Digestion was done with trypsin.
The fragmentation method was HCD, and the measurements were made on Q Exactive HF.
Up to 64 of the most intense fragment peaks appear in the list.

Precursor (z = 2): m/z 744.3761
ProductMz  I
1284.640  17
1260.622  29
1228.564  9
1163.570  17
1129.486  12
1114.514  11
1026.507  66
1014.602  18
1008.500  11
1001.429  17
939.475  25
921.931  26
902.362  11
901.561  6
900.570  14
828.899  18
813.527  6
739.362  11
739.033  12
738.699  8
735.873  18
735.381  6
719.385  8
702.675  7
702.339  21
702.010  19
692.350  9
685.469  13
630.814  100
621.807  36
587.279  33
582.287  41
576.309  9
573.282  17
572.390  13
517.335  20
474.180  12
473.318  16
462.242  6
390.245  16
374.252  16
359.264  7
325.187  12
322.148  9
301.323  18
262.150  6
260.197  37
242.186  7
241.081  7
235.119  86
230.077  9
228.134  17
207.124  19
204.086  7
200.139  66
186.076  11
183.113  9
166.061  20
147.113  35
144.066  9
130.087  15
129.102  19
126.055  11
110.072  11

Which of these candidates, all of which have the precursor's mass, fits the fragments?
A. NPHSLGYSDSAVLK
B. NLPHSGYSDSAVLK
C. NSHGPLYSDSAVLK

Best fit: B
For the b and y ions, the match counts are 8 for A, 16 for B and 7 for C.

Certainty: secure
Fragment annotation:
  630.814 y12++
  235.119 int. PH
  1026.507 y10+
  200.139 a2+
  582.287 y11++
  260.197 y2+
  621.807 y12-H2O++
  147.113 y1+
  1260.622 y12+
  939.475 y9+
  517.335 y5+
  129.102 y1-H2O+
  207.124 int. PH-CO
  735.873 precursor-NH3++
  573.282 y11-H2O++
  228.134 b2+
  1163.570 y11+
  130.087 y1-NH3+
  1129.486 b11+
  325.187 b3+
  1008.500 y10-H2O+
  110.072 immonium H
  1228.564 b12+
  322.148 int. PHS
  719.385 y7+
  359.264 y3+
  242.186 y2-H2O+
  462.242 b4+
  735.381 precursor-H2O++